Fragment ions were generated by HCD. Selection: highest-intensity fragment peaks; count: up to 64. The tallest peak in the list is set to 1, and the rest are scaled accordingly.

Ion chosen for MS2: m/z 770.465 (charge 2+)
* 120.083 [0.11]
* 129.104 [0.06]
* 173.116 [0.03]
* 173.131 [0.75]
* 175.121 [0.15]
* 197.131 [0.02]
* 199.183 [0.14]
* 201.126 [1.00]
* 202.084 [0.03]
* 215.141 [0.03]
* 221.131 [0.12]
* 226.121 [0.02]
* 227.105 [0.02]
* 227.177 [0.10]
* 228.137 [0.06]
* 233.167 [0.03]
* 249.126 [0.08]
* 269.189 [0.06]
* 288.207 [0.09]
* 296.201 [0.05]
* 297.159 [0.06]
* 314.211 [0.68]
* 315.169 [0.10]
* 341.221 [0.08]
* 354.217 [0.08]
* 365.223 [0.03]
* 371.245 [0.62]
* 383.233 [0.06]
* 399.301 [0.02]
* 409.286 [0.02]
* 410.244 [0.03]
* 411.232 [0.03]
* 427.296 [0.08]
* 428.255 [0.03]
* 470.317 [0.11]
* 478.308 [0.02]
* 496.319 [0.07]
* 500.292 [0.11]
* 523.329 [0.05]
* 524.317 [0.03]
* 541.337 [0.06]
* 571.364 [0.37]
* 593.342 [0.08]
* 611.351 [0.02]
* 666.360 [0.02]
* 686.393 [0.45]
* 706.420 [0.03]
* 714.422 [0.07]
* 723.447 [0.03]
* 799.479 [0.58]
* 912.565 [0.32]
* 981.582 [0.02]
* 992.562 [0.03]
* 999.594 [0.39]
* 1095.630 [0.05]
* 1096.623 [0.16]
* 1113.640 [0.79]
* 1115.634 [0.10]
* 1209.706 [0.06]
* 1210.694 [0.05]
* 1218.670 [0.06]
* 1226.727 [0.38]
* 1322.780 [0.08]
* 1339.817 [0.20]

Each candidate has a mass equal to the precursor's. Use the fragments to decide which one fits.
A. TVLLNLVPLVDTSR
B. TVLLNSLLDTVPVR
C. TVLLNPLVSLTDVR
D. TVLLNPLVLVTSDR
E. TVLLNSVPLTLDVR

B = TVLLNSLLDTVPVR. Matched b and y ions stand at 10 for A, 15 for B, 10 for C, 10 for D and 11 for E.

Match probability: 99%
Ion assignments:
173.131  a2
175.121  y1
197.131  int. VP
199.183  int. LL-CO
201.126  b2
202.084  int. NS
227.177  int. LL
228.137  int. LN
296.201  b3-H2O
297.159  int. LNS-H2O
314.211  b3
315.169  int. LNS
341.221  int. LLN
354.217  y3-NH3
371.245  y3
399.301  a4
409.286  b4-H2O
427.296  b4
428.255  int. LLNS
470.317  y4
523.329  b5-H2O
524.317  b5-NH3
541.337  b5
571.364  y5
611.351  b6-NH3
686.393  y6
723.447  b7-H2O
799.479  y7
912.565  y8
981.582  y9-H2O
999.594  y9
1095.630  y10-H2O
1096.623  y10-NH3
1113.640  y10
1209.706  y11-NH3
1226.727  y11
1322.780  y12-NH3
1339.817  y12